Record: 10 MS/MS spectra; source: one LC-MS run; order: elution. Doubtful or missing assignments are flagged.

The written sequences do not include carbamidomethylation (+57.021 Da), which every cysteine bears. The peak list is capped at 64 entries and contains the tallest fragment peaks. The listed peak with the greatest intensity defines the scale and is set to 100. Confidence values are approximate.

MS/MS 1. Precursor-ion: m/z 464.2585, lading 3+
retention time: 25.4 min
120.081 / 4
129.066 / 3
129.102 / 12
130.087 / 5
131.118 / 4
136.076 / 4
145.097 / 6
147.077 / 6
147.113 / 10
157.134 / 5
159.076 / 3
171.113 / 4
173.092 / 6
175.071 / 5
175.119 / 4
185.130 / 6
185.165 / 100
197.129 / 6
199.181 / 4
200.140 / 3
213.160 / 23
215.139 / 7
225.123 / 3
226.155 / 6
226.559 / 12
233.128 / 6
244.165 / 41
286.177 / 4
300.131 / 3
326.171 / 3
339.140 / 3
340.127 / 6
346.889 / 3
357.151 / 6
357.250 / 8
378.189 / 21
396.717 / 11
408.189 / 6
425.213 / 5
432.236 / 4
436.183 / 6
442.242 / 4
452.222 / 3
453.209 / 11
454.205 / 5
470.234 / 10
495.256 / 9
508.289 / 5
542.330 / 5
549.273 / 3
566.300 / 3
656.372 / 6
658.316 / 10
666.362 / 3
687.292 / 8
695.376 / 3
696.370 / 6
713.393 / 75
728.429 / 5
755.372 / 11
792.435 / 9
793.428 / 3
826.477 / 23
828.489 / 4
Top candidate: ELTALAPSSM(+15.99)KVK [90%]
Precursor mass error: -0.1 ppm
Interpreted peaks: 129.102 -> y1-H2O; 130.087 -> y1-NH3; 147.113 -> y1; 215.139 -> a2; 225.123 -> b2-H2O; 326.171 -> b3-H2O; 357.250 -> y3-NH3; 396.717 -> y7^2; 432.236 -> y8^2; 695.376 -> y6; 728.429 -> y7-CH4SO; 792.435 -> y7
Probable second peptide in the scan: VLGNGQLPK (2+), giving 213.160 -> b2; 244.165 -> y2; 542.330 -> y5; 656.372 -> y6; 713.393 -> y7; 826.477 -> y8

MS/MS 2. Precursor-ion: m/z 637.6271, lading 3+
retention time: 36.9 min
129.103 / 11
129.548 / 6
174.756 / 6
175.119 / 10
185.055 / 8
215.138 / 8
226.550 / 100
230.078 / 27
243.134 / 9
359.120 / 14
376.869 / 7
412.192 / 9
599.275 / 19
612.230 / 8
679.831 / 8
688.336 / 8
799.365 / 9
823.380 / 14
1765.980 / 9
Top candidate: DNEIEIGM(+15.99)GIHNEPGNR [90%]
Precursor mass error: +0.3 ppm
Interpreted peaks: 175.119 -> y1; 230.078 -> b2; 359.120 -> b3; 412.192 -> y7^2; 599.275 -> y11^2; 823.380 -> y7

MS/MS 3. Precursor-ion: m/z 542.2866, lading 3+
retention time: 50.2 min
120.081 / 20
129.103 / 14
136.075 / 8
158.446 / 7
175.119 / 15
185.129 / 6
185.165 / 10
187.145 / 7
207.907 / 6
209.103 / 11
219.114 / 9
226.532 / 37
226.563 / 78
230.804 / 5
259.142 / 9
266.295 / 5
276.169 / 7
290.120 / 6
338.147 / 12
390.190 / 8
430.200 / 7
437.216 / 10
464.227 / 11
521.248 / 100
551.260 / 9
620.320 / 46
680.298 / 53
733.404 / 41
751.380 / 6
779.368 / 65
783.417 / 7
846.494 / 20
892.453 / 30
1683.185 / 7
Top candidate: AHEVNEVILVGGMTR [99%]
Precursor mass error: -1.4 ppm
Interpreted peaks: 175.119 -> y1; 209.103 -> b2; 219.114 -> b4^2; 259.142 -> y2-NH3; 276.169 -> y2; 290.120 -> internal GMT; 338.147 -> b3; 390.190 -> b7^2; 437.216 -> b4; 464.227 -> y4; 521.248 -> y5; 551.260 -> b5; 620.320 -> y6; 680.298 -> b6; 733.404 -> y7; 751.380 -> a7; 779.368 -> b7; 846.494 -> y8; 892.453 -> b8

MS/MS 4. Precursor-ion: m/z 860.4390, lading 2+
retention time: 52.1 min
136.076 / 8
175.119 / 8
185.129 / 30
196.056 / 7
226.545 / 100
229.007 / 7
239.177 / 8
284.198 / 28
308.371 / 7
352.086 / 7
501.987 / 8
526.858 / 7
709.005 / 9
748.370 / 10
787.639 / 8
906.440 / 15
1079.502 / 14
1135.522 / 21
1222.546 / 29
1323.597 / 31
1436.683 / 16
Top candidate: IAVLTSGGDSAGMNAVTR [90%]
Precursor mass error: +0.8 ppm
Interpreted peaks: 175.119 -> y1; 185.129 -> b2; 284.198 -> b3; 748.370 -> y7; 906.440 -> y9; 1135.522 -> y12; 1222.546 -> y13; 1323.597 -> y14; 1436.683 -> y15

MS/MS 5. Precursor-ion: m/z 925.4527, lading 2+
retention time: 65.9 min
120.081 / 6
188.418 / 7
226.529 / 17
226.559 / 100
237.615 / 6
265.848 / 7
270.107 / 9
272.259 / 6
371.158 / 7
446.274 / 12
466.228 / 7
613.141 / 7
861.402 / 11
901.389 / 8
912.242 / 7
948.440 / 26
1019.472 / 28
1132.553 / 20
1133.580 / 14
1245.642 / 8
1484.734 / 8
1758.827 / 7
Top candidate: FSPDGTLLASGDQDGLTR [90%]
Precursor mass error: +3.0 ppm
Interpreted peaks: 120.081 -> immonium F; 270.107 -> internal PDG; 371.158 -> internal PDGT; 446.274 -> y4; 861.402 -> y8; 948.440 -> y9; 1019.472 -> y10; 1132.553 -> y11; 1245.642 -> y12

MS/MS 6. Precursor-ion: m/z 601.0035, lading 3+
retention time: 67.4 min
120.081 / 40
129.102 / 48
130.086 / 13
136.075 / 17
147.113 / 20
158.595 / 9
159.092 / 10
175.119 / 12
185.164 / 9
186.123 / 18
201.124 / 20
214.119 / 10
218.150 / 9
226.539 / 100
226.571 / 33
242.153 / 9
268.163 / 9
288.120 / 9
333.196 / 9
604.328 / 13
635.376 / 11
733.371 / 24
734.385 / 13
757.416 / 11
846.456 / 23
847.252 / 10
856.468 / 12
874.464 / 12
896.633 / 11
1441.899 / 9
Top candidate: TGEIKDLVVIEESGIAK [99%]
Precursor mass error: +0.3 ppm
Interpreted peaks: 129.102 -> y1-H2O; 130.086 -> y1-NH3; 147.113 -> y1; 201.124 -> y2-NH3; 218.150 -> y2; 288.120 -> b3; 604.328 -> y6; 733.371 -> y7; 757.416 -> b7; 846.456 -> y8; 856.468 -> b8

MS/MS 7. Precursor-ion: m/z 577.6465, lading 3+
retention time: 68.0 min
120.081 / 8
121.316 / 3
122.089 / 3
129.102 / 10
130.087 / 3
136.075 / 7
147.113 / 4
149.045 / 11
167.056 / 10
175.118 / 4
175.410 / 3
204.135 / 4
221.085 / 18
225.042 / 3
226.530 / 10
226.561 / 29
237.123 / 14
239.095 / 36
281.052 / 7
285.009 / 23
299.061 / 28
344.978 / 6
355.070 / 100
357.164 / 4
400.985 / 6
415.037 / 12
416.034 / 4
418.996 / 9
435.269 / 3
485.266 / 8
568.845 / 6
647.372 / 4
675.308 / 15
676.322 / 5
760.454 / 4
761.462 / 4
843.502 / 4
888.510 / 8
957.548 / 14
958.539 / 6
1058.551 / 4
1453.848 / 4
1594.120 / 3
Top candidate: VLIRVDFNVPMQDGK [90%]
Precursor mass error: -0.5 ppm
Interpreted peaks: 120.081 -> immonium F; 129.102 -> y1-H2O; 130.087 -> y1-NH3; 147.113 -> y1; 204.135 -> y2; 675.308 -> y6; 843.502 -> b7; 957.548 -> b8

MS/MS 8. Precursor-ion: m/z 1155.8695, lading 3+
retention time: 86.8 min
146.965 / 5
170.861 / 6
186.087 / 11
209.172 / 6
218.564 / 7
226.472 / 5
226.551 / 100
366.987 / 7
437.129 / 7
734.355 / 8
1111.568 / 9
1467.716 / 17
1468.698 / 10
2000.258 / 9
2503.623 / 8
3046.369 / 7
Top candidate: NASNDSDYSSIADVDAIFLPSGDPAGEDEPIRK [60%] / none of these [40%]
Interpreted peaks: 186.087 -> b2; 734.355 -> y14^2; 1111.568 -> y10; 1467.716 -> y14

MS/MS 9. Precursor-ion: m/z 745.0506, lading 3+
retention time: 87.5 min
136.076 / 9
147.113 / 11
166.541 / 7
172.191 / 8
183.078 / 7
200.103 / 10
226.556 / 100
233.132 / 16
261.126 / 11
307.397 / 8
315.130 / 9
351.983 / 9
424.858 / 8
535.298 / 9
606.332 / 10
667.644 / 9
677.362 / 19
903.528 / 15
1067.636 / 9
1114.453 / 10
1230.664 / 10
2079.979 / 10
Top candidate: AQDAEVGDGTTSVVLLAAQM(+15.99)LK [90%]
Precursor mass error: -0.4 ppm
Interpreted peaks: 147.113 -> y1; 183.078 -> b2-NH3; 200.103 -> b2; 315.130 -> b3; 535.298 -> y4; 606.332 -> y5; 677.362 -> y6; 903.528 -> y8; 1114.453 -> b12-H2O

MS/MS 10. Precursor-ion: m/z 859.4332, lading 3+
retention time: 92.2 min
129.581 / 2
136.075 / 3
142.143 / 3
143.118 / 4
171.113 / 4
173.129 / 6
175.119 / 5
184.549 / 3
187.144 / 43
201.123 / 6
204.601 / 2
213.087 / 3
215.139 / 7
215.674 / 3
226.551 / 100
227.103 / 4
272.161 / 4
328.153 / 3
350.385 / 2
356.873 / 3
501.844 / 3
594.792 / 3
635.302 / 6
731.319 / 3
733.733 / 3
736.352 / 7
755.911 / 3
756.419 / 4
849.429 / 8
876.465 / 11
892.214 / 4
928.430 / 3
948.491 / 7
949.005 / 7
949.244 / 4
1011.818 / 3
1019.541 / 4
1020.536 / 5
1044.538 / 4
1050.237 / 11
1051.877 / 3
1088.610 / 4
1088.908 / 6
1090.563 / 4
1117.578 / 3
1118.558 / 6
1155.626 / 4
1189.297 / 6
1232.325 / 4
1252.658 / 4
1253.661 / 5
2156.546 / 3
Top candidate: SINPDEAVAYGAAVQAAVLTGQTSDK [90%]
Precursor mass error: +0.5 ppm
Interpreted peaks: 136.075 -> immonium Y; 173.129 -> a2; 201.123 -> b2; 635.302 -> y6; 736.352 -> y7; 849.429 -> y8; 948.491 -> y9; 1019.541 -> y10; 1020.536 -> y10 isotope; 1090.563 -> y11

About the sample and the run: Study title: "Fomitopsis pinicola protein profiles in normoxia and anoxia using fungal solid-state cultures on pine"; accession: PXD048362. Taxon: Fomitopsis pinicola. Proteins run briefly into SDS-PAGE, excised as a single band, trypsin digested; peptides analysed by LC-MS/MS on an Orbitrap (Q-Exactive HF / Exploris 480). Protease: trypsin. Instrument for these spectra: Orbitrap Exploris 480.